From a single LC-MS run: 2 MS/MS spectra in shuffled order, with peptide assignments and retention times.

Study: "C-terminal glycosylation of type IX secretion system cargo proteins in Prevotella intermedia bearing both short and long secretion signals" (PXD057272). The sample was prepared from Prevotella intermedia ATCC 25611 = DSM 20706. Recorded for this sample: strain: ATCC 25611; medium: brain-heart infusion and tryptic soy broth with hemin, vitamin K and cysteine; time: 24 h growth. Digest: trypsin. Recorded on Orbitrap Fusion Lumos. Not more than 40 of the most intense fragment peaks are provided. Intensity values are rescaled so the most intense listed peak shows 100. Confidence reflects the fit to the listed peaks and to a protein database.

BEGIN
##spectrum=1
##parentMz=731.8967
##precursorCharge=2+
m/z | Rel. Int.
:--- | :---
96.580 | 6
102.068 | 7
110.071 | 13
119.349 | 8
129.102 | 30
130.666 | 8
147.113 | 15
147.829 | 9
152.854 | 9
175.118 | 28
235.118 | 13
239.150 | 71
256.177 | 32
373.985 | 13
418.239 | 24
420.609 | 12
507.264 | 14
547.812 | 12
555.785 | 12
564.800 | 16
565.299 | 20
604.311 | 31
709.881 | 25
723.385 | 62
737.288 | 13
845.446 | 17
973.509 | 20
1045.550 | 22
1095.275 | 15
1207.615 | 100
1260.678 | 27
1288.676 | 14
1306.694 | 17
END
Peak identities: 175.118 y1; 418.239 y4; 845.446 y8; 973.509 y9; 555.785 y10 2+; 1207.615 y11; 604.311 y11 2+; 256.177 b2; 1045.550 b9; 1288.676 b12; 239.150 b2-NH3; 564.800 b10-H2O 2+; 1260.678 a12; 723.385 p-NH3 2+; 235.118 int PH; 110.071 immonium H; 565.299 b10-H2O 2+ isotope
Interpretation: VRPHQGQIETAAR
Estimated confidence: firm
RT: 19.3 min

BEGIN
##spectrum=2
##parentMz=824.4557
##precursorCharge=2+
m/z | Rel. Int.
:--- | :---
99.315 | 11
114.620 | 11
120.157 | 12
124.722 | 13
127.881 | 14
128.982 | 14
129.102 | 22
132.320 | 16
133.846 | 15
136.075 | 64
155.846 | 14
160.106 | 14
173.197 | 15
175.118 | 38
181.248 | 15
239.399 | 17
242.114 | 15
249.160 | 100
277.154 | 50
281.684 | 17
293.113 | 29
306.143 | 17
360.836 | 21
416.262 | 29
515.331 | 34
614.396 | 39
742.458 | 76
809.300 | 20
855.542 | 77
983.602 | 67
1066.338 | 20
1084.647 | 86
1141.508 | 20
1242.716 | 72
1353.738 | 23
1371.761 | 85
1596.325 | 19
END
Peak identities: 175.118 y1; 416.262 y4; 515.331 y5; 614.396 y6; 742.458 y7; 855.542 y8; 983.602 y9; 1084.647 y10; 1242.716 y12; 1371.761 y13; 277.154 b2; 1353.738 y13-H2O; 249.160 a2; 293.113 int YE; 136.075 immonium Y
Interpretation: IYEGTTQLQVVAAVR
Estimated confidence: firm
RT: 40.1 min